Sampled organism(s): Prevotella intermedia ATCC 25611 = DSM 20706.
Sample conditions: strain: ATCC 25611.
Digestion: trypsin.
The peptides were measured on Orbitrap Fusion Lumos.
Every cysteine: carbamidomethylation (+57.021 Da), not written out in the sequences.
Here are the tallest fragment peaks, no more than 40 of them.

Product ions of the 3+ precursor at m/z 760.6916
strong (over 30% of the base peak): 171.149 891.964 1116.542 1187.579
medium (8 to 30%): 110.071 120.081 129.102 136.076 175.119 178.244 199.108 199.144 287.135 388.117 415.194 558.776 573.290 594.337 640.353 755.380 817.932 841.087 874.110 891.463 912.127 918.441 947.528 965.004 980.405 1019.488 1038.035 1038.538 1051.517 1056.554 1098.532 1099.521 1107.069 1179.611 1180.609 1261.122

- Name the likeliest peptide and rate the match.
  VVEEM[Oxidation]FDNIAPTYDTLNHR 99%

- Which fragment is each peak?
  110.071,immonium H
120.081,immonium F
136.076,immonium Y
171.149,a2
175.119,y1
199.108,internal PT
199.144,b2
558.776,y9++
640.353,y5
755.380,y6
918.441,y7
980.405,b8
1019.488,y8
1098.532,y9-H2O
1099.521,y9-NH3
1116.542,y9
1187.579,y10
Looks chimeric with: TGQQPENATNTIFVQDIKDVQDKYQR (4+, m/z 759.88): b3 287.135, b4 415.194, y4 594.337, y8 1051.517, y9 1179.611